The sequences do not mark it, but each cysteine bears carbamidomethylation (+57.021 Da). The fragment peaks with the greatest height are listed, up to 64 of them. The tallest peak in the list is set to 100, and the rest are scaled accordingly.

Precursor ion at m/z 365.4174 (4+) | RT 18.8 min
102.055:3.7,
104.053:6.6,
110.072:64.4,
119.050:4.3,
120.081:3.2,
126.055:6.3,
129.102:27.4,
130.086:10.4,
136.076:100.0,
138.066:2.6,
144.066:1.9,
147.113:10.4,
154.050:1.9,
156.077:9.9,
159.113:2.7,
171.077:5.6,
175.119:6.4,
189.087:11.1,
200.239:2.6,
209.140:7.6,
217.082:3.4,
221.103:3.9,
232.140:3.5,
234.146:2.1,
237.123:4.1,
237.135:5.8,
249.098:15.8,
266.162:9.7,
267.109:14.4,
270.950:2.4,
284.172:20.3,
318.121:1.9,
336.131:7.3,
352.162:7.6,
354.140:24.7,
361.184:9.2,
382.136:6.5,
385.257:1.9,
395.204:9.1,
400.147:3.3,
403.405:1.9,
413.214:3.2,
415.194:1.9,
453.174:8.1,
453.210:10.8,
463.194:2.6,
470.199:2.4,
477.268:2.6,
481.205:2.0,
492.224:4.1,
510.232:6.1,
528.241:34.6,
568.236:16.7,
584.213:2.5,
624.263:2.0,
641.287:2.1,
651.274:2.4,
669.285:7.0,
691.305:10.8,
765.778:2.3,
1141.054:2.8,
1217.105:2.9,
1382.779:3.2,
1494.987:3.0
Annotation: 147.113 -> y(1), 284.172 -> y(2), 413.214 -> y(3), 528.241 -> y(4), 691.305 -> y(5), 453.210 -> b(4), 129.102 -> y(1)-H2O, 130.086 -> y(1)-NH3, 266.162 -> y(2)-H2O, 395.204 -> y(3)-H2O, 510.232 -> y(4)-H2O, 159.113 -> a(2), 189.087 -> internal SE-CO, 209.140 -> internal HV-CO, 217.082 -> internal SE, 237.135 -> internal HV, 249.098 -> internal EH-H2O, 267.109 -> internal EH, 336.131 -> internal SEH-H2O, 352.162 -> internal HVD, 354.140 -> internal SEH, 382.136 -> internal DEH, 481.205 -> internal EHVD, 102.055 -> imm(E), 110.072 -> imm(H), 136.076 -> imm(Y)
Best hit: VSEHVDTYDEHK, confident
Precursor error: -1.2 ppm; Intensity explained: 74%; Bond coverage: 6 of 11; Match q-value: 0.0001; Protein's organism: Schistosoma mansoni; Order not fixed by the main ion series: V1-H4, V5-T7

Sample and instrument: The biological source of the sample is Schistosoma mansoni. Recorded for this sample: material: esophageal fragment; time: adult, 45 days after mouse infection. Peptides were produced with trypsin as the protease.